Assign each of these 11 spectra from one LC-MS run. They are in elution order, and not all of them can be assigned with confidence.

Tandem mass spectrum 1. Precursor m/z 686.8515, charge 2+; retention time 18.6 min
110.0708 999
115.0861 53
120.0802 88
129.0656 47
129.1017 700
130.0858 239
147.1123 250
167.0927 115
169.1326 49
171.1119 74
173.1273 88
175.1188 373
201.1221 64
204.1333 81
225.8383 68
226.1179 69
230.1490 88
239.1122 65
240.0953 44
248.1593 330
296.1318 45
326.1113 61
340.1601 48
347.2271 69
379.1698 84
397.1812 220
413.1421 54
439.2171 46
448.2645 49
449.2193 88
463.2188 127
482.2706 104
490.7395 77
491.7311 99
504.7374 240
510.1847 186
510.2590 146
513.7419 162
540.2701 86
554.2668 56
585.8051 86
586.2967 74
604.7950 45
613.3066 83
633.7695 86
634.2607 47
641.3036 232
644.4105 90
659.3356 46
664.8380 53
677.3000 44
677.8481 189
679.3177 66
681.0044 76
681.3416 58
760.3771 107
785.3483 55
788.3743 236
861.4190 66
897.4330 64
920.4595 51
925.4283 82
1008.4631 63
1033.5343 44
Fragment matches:
immonium H 110.07
immonium F 120.08
y1-18 129.10
y1-17 130.09
y1 147.11
internal TV-28 173.13
internal TV 201.12
y2-18 230.15
internal HT 239.11
y2 248.16
internal TH(+57.02) 296.13
y3 347.23
b3-18 379.17
b3 397.18
b7^2+ 463.22
a4 482.27
b8-18^2+ 504.74
b4 510.26
b8^2+ 513.74
b9-18^2+ 554.27
y9^2+ 585.81
b10-18^2+ 604.80
a5 613.31
b5 641.30
parent-18^2+ 677.85
a6 760.38
b6 788.37
a7 897.43
b7 925.43
b8-18 1008.46
Putative peptide: TTH(+57.02)LMFHTVTK
Confidence: favoured
Other candidates: none

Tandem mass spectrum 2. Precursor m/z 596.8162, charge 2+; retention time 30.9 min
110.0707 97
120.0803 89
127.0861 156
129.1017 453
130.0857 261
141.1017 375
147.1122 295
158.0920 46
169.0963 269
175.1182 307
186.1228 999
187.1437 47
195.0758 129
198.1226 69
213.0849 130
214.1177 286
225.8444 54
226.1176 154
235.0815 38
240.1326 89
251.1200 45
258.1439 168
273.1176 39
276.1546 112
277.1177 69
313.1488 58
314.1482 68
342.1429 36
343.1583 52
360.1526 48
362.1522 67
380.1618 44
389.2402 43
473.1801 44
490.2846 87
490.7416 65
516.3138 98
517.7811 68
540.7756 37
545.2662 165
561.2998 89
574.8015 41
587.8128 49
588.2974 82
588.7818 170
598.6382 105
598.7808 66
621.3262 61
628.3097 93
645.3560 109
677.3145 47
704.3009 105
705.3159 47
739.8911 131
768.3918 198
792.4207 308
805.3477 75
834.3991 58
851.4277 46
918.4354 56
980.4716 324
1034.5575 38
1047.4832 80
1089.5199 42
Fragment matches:
immonium F 120.08
y1-17 158.09
y1 175.12
y2-17 273.12
y4 516.31
y8^2+ 517.78
y9^2+ 561.30
parent-18^2+ 587.81
parent-17^2+ 588.30
y5 645.36
b6 677.31
y6 792.42
y8 1034.56
Putative peptide: ASGK(+57.02)FELLDR
Confidence: favoured
Other candidates: none

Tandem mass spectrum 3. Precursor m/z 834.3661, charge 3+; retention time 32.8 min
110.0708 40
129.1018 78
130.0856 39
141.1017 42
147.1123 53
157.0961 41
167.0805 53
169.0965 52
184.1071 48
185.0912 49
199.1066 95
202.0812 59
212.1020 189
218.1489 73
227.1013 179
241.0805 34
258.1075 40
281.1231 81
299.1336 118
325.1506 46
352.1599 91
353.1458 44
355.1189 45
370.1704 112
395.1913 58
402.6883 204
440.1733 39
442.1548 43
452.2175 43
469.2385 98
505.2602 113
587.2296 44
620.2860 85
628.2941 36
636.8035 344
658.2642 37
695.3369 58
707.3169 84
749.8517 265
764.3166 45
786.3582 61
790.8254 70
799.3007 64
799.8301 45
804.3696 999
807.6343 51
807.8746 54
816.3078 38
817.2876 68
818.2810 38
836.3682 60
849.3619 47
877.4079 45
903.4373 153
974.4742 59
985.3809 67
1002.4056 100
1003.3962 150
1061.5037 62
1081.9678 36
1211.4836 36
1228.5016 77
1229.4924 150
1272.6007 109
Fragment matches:
y1-18 129.10
y1-17 130.09
internal PA-28 141.10
y1 147.11
internal SP-28 157.10
internal SP-18 167.08
internal PA 169.10
internal PN-28 184.11
internal SP 185.09
internal PE-28 199.11
internal NS 202.08
internal PN 212.10
y2 218.15
internal PE 227.10
b2-17 241.08
b2 258.11
internal PNS-18 281.12
internal PNS 299.13
b3-17 355.12
internal PNSA 370.17
internal PAPE 395.19
y8^2+ 402.69
b4-17 442.15
y9^2+ 452.22
internal PNSAV 469.24
y5 505.26
internal PSDGTE 587.23
y6 620.29
y13-17^2+ 628.29
y13^2+ 636.80
y7 707.32
y15^2+ 749.85
y8-18 786.36
y8 804.37
b8-18 817.29
b8-17 818.28
y18^2+ 877.41
y9 903.44
y10 974.47
b10-18 985.38
b10 1003.40
y11 1061.50
b12-18 1211.48
b12 1229.49
y13 1272.60
Putative peptide: QENSSN(+0.98)SSPAPEPNSAVPSDGTEAK
Confidence: favoured
Other candidates: QEN(+0.98)SSNSSPAPEPNSAVPSDGTEAK, outside chance
The site of the modification is ambiguous.

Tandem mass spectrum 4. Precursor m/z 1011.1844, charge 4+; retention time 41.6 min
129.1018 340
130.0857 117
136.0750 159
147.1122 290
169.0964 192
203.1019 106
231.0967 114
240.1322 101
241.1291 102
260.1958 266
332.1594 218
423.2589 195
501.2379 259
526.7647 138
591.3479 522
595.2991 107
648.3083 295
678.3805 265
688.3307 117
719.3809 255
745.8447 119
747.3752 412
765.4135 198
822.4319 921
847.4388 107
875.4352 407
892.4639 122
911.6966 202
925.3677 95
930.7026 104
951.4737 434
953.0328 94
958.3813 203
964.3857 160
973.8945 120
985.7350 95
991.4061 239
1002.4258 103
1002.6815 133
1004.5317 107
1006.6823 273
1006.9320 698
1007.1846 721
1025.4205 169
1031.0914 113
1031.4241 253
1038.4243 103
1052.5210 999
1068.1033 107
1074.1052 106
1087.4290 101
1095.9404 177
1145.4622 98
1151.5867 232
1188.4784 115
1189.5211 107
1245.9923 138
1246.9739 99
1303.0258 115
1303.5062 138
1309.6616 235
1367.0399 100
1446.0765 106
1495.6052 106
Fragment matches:
y1-18 129.10
y1-17 130.09
immonium Y 136.08
y1 147.11
internal PA 169.10
internal TE-28 203.10
internal TE 231.10
b2-17 241.13
y2 260.20
internal PAY 332.16
y3 423.26
b4 501.24
y10^2+ 526.76
y5 591.35
b10^2+ 595.30
b5 648.31
y6 678.38
b12^2+ 688.33
a6 719.38
b13^2+ 745.84
b6 747.38
y7 765.41
y8 822.43
a7 847.44
b7 875.44
b24^3+ 911.70
b25^3+ 930.70
y9 951.47
b26^3+ 964.39
b17^2+ 973.89
parent-18^4+ 1006.68
parent-17^4+ 1006.93
parent-17^4+ isotope 1007.18
b28^3+ 1031.09
b28^3+ isotope 1031.42
b18^2+ 1038.42
y10 1052.52
b29^3+ 1074.11
b19-17^2+ 1087.43
b19^2+ 1095.94
y11 1151.59
b21^2+ 1188.48
b22^2+ 1245.99
y13 1309.66
b24^2+ 1367.04
b26^2+ 1446.08
b27^2+ 1495.61
Putative peptide: TRNEFVQKGEADDEDD(-18.01)DEDGQDNQGTVTEGSSPAYLK
Confidence: outside chance
Other candidates: TRNEFVQKGEADDED(-18.01)DDEDGQDNQGTVTEGSSPAYLK, outside chance; TRNEFVQKGEADDEDDD(-18.01)EDGQDNQGTVTEGSSPAYLK, outside chance; TRNEFVQKGEADDE(-18.01)DDDEDGQDNQGTVTEGSSPAYLK, outside chance
The site of the modification is ambiguous.

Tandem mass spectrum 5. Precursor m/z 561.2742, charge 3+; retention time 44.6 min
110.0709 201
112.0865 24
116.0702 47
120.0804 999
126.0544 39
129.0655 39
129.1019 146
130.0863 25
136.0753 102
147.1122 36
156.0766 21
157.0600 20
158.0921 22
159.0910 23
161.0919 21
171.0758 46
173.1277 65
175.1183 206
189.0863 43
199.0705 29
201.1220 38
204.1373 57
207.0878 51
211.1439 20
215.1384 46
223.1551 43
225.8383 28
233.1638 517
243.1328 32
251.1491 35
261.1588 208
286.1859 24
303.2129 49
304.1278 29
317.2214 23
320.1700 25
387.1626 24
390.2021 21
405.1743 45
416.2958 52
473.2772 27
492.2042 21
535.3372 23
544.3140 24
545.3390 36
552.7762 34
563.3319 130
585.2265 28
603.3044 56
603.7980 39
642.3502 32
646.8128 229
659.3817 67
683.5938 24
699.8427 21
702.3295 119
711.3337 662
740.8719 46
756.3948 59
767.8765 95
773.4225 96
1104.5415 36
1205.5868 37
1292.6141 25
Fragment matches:
immonium R-17 112.09
immonium F 120.08
y1-17 158.09
internal ST-28 161.09
internal TD(-18.01)-28 171.08
y1 175.12
internal ST 189.09
internal TD(-18.01) 199.07
internal LE-28 215.14
a2 233.16
internal LE 243.13
b2 261.16
y2-17 286.19
y2 303.21
b3 390.20
y3 416.30
y4 545.34
y9^2+ 552.78
y5-17 642.35
y11^2+ 646.81
y5 659.38
y12-18^2+ 702.33
y12^2+ 711.33
y6-17 756.39
y13^2+ 767.88
y6 773.42
y9 1104.54
y10 1205.59
y11 1292.61
Putative peptide: FLESTD(-18.01)SFNNELKR
Confidence: uncertain
Other candidates: FLESTDS(-18.01)FNNELKR, outside chance
The site of the modification is ambiguous.

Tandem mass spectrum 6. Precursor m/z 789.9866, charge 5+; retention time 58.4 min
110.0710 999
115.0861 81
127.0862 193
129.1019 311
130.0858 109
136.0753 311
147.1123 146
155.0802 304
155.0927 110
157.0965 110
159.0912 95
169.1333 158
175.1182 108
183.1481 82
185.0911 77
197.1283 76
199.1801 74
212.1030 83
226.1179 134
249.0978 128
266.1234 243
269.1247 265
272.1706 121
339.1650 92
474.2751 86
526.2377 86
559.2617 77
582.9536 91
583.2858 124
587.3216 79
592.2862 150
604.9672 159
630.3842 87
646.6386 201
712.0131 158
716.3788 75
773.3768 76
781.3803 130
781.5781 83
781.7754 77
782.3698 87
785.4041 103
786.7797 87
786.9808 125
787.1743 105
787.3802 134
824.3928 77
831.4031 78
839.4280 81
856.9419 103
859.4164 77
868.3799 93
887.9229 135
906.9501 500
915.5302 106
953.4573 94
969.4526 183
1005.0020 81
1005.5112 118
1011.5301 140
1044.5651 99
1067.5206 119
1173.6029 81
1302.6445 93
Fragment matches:
immonium H 110.07
internal PG-28 127.09
y1-18 129.10
y1-17 130.09
immonium Y 136.08
y1 147.11
internal PG 155.08
immonium W 159.09
internal PV-28 169.13
internal PV 197.13
b2-17 249.10
b2 266.12
internal PGN 269.12
y4 474.28
b14^3+ 526.24
b15^3+ 559.26
b16^3+ 592.29
y15^3+ 604.97
b17^3+ 646.64
b19^3+ 712.01
b8 868.38
b16^2+ 887.92
y15^2+ 906.95
y7 915.53
b17^2+ 969.45
y17^2+ 1005.00
y17^2+ isotope 1005.51
y8 1044.57
b19^2+ 1067.52
y9 1173.60
y10 1302.64
Putative peptide: HQGTVTEDK(+57.02)NNASHVVYPVPGNLEEEEWVRPVMK
Confidence: outside chance
Other candidates: HQGTVTEDKNNASH(+57.02)VVYPVPGNLEEEEWVRPVMK, outside chance
The site of the modification is ambiguous.

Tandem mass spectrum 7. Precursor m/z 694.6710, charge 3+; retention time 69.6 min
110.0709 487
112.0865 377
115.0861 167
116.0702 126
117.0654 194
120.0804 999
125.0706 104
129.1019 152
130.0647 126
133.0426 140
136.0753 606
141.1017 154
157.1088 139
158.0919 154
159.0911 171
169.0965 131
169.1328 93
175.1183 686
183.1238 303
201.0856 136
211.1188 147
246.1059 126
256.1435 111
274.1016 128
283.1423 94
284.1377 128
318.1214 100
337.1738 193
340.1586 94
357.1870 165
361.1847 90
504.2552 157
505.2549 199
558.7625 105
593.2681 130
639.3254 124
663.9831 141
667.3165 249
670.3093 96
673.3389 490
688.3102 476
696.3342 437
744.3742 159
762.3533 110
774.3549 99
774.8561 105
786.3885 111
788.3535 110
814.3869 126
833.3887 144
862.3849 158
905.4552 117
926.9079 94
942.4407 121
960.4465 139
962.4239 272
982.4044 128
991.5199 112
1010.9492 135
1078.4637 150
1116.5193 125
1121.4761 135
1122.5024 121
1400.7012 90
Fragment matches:
immonium H 110.07
immonium R-17 112.09
a1 117.07
y1-18 157.11
y1-17 158.09
immonium W 159.09
y1 175.12
a2 246.11
b2 274.10
y5^2+ 337.17
y5 673.34
b13-18^2+ 696.33
y6 744.37
y8-18 942.44
y8 960.45
b9 991.52
y12 1400.70
Putative peptide: (+57.02)-SEASLHPVLMSEAPWNTR
Confidence: outside chance
Other candidates: none

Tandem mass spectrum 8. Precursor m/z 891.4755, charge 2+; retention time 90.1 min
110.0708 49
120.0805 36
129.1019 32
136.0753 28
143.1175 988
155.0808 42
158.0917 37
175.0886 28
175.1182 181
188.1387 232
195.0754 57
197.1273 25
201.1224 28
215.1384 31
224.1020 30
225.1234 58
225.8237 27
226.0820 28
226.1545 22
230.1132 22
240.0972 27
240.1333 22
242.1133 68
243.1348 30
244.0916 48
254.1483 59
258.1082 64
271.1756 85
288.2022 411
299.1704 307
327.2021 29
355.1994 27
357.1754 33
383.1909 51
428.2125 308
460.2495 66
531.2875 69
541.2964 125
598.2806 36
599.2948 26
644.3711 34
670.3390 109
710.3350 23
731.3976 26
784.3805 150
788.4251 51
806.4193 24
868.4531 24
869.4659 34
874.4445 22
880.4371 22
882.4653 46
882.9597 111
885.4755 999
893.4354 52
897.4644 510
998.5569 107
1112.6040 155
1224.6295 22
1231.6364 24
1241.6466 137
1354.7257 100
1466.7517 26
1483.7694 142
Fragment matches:
a1 143.12
internal PG 155.08
y1-17 158.09
y1 175.12
internal SL 201.12
internal EL-28 215.14
internal PGS-18 224.10
internal EL-18 225.12
internal EN-18 226.08
internal QE-28 230.11
internal QE-18 240.10
internal PGS 242.11
internal EL 243.13
internal EN 244.09
internal QE 258.11
a2 271.18
y2 288.20
b2 299.17
internal LPGS 355.20
internal LEN 357.18
b3 428.21
y4 460.25
y5 531.29
b4 541.30
y6 644.37
b5 670.34
y7 731.40
b6 784.38
y8 788.43
y15^2+ 806.42
y9-17 868.45
a7 869.47
b7-17 880.44
parent-18^2+ 882.47
parent-17^2+ 882.96
y9 885.48
b7 897.46
y10 998.56
y11 1112.60
y12 1241.65
y13 1354.73
y14-17 1466.75
y14 1483.77
Putative peptide: (+57.02)-IQELENLPGSLAGDLR
Confidence: probable
Other candidates: none
Bonds covered: 14 of 15
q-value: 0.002

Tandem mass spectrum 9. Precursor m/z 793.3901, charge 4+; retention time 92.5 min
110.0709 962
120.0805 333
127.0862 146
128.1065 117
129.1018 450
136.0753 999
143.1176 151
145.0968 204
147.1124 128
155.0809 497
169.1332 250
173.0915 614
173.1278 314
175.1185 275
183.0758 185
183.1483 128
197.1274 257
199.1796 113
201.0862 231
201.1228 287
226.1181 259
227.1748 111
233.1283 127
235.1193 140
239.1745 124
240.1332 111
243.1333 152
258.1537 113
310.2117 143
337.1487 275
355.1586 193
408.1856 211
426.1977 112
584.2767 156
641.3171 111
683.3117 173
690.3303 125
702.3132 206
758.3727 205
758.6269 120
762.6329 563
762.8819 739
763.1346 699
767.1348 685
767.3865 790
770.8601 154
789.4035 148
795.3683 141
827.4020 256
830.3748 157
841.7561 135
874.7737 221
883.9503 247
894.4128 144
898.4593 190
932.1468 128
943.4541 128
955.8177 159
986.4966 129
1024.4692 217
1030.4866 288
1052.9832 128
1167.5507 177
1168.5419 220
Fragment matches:
immonium H 110.07
immonium F 120.08
y1-18 129.10
immonium Y 136.08
y1 147.11
a2 173.13
b2 201.12
internal PVL 310.21
y18^3+ 683.31
y12^2+ 690.33
y16^2+ 894.41
y18^2+ 1024.47
y19^2+ 1052.98
Putative peptide: VTPVLYLNYGPYSSYAPHYDSTFANISK as its M+3 isotope
Confidence: uncertain
Other candidates: none

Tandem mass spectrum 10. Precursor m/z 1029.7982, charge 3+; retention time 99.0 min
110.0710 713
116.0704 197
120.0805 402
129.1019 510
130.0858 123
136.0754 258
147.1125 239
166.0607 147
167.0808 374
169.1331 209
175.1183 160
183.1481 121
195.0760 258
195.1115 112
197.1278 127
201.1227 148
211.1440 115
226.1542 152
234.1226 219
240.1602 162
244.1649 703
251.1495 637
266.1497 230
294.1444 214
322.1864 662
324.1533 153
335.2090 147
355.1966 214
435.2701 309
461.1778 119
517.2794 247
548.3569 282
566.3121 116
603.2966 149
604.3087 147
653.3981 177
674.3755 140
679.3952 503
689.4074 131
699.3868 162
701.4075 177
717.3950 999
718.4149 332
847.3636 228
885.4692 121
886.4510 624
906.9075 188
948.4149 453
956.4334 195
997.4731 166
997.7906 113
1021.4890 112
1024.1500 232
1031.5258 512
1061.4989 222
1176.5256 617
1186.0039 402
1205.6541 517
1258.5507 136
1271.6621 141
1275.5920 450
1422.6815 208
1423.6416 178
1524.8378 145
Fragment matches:
immonium F 120.08
y1-18 129.10
y1-17 130.09
y1 147.11
y2-18 226.15
y2 244.16
b6-17^2+ 294.14
y3-18 355.20
internal PS(+79.97)PV 461.18
b5 517.28
y5 603.30
b6 604.31
b7-64 653.40
b7-18 699.39
b7 717.40
y7 847.36
b16^2+ 906.91
y8 948.41
b17^2+ 956.43
y9 1061.50
y10 1176.53
y20^2+ 1186.00
y11 1275.59
Putative peptide: KAM(+15.99)GISIPS(+79.97)PVMENNFVDLTEDTEEPK
Confidence: favoured
Other candidates: none

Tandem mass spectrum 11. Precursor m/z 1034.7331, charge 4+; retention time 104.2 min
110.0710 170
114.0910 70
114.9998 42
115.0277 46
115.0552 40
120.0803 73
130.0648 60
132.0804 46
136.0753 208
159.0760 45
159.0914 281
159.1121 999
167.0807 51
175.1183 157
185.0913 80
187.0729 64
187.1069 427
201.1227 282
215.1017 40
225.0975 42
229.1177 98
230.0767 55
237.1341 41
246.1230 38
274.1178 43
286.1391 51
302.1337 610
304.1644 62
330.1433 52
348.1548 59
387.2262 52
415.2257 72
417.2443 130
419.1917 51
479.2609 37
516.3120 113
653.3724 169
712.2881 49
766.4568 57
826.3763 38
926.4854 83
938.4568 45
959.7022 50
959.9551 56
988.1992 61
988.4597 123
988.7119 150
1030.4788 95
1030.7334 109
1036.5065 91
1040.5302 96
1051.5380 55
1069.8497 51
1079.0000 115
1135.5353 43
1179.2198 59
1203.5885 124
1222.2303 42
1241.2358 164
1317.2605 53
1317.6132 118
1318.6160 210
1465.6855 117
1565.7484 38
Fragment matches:
immonium H 110.07
immonium F 120.08
immonium Y 136.08
internal AS 159.08
immonium W 159.09
a2 159.11
internal PS-18 167.08
y1 175.12
internal PS 185.09
b2 187.11
internal VT 201.12
internal VD 215.10
internal DL 229.12
internal HV 237.13
internal SW-28 246.12
internal SW 274.12
internal DLG 286.14
b3 302.13
y2 304.16
internal PSY-18 330.14
internal PSY 348.15
y3 417.24
internal PSYA 419.19
internal HVIE 479.26
y4 516.31
y5 653.37
y6 766.46
y12^2+ 826.38
y7 926.49
y16^2+ 1030.48
y8 1040.53
y17^2+ 1079.00
y18^2+ 1135.54
y29^3+ 1179.22
y9 1203.59
y30^3+ 1222.23
y31^3+ 1241.24
y10 1318.62
y11 1465.69
Putative peptide: SVDLGEDN(+0.98)VTEQTNHIIIPSYASWFDYNC(+57.02)IHVIER
Confidence: uncertain
Other candidates: SVDLGEDNVTEQTN(+0.98)HIIIPSYASWFDYNC(+57.02)IHVIER, outside chance; SVDLGEDNVTEQ(+0.98)TNHIIIPSYASWFDYNC(+57.02)IHVIER, outside chance
The site of the modification is ambiguous.

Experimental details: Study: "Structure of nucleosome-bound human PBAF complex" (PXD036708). The sample was taken from Homo sapiens. The protease used was trypsin. MS2 spectra: HCD, acquired on Q Exactive.